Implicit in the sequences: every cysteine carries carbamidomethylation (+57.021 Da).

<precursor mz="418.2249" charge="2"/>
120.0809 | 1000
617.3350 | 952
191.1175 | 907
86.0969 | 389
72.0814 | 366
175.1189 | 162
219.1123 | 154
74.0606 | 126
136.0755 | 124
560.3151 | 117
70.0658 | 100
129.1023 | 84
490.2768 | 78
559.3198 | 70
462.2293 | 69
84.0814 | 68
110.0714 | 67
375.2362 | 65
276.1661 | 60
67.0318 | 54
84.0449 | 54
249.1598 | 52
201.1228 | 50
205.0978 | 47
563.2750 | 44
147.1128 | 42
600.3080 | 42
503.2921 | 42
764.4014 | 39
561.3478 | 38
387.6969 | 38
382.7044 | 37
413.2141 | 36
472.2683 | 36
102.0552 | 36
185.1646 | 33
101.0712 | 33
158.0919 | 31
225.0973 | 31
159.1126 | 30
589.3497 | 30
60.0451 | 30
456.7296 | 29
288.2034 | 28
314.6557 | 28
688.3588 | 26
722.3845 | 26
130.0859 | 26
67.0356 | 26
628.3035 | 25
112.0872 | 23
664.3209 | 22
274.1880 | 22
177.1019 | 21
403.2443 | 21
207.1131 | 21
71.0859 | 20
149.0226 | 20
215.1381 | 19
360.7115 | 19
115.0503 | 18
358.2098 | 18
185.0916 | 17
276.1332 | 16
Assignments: y1 +R (175.1189); y2 +L (288.2034); y3 +S (375.2362); y4 +Q (503.2921); y5 +G (560.3151); y6 +G (617.3350); y7 +F (764.4014); y7(2+) (382.7044); b2 +AF (219.1123); b3 +G (276.1332); y1-17 (158.0919); y3-17 (358.2098); y6-17 (600.3080); a2 (191.1175); int. GG (115.0503); int. FG-28 (177.1019); int. SL (201.1228); int. FG (205.0978); imm S (60.0451); imm Q-17 (84.0449); imm L/I (86.0969); imm Q (101.0712); imm R-17 (112.0872); imm F (120.0809)
Possible identities:
- AFGGQSLR, probability 99%
Explained intensity: 67%
Bonds covered: 7 of 7
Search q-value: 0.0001
Precursor neutral mass: 834.435 Da

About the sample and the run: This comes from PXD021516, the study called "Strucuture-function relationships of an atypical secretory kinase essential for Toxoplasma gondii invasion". Sample source (organism): Toxoplasma gondii GT1. Toxoplasma gondii tachyzoites with the rhoptry kinase RON13 knocked down were compared with parental parasites. RON4 was immunoprecipitated and analysed by mass spectrometry to study the RON complex. The study aims to show how RON13 affects phosphorylation and invasion. Enzyme used for proteolysis: trypsin. Analysis was carried out on Q Exactive Plus.